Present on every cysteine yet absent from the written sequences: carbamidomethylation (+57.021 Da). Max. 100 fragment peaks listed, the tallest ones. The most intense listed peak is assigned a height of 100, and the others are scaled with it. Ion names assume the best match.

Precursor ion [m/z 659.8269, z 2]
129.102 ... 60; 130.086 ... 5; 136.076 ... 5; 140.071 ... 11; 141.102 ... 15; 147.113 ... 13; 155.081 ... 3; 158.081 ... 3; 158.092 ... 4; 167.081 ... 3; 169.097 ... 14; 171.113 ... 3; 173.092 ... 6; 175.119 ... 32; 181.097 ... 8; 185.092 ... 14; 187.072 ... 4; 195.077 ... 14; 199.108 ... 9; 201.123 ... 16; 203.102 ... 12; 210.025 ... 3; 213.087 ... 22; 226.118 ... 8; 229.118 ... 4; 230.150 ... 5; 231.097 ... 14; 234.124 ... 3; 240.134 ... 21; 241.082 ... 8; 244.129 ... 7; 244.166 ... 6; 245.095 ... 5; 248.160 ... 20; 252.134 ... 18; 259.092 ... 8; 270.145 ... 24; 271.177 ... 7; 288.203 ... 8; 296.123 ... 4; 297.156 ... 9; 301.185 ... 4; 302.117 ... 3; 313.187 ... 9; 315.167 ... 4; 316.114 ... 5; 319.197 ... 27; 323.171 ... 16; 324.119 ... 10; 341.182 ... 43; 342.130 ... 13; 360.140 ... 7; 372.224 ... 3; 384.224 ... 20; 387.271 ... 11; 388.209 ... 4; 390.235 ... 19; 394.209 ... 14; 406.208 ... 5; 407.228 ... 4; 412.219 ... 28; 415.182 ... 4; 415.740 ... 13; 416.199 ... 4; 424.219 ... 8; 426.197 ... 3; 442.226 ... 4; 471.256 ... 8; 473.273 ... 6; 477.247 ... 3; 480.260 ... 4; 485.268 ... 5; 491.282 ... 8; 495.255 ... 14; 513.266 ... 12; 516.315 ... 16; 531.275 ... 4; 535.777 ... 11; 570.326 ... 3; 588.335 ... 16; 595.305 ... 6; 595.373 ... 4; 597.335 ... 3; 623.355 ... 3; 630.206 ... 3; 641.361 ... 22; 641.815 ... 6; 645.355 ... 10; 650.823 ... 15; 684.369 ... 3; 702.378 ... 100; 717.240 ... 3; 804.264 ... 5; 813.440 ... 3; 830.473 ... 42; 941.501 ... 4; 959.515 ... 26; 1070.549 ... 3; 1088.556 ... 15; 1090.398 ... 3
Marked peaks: y1 (175.119), y2 (288.203), y3 (387.271), y4 (516.315), y5 (645.355), y6 (702.378), y7 (830.473), y7^2+ (415.740), y8 (959.515), y8^2+ (480.260), y9 (1088.556), y10^2+ (595.305), b2 (231.097), b3 (360.140), y1-NH3 (158.092), y2-NH3 (271.177), y6-H2O (684.369), y7-NH3 (813.440), y7-NH3^2+ (407.228), y8-H2O (941.501), y8-H2O^2+ (471.256), y9-H2O (1070.549), y9-H2O^2+ (535.777), b2-H2O (213.087), b3-H2O (342.130), a2 (203.102), precursor-H2O^2+ (650.823), int EKG-H2O (297.156), int EKG (315.167), int GEE (316.114), int GEEV (415.182)
Best hit: ETEEKGEEVLR, probability 0.99
Molecular formula: C54H91N15O23 | Theoretical neutral mass: 1317.6412 Da | Matched intensity: 38% | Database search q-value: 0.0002 | From protein: CoA-substrate-specific enzyme activase domain protein (TDE_1695, Q73M16) | Organism: Treponema denticola | Observed mass: 1317.639 Da | Residues whose order the peaks leave open: none

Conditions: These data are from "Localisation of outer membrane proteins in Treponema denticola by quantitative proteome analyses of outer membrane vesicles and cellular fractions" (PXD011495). Species of origin: Treponema denticola ATCC 35405. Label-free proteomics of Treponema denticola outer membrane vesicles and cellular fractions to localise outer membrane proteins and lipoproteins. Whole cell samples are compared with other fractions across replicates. Experimental condition: strain: ATCC 35405. The digestion used trypsin. Acquisition instrument: Q Exactive.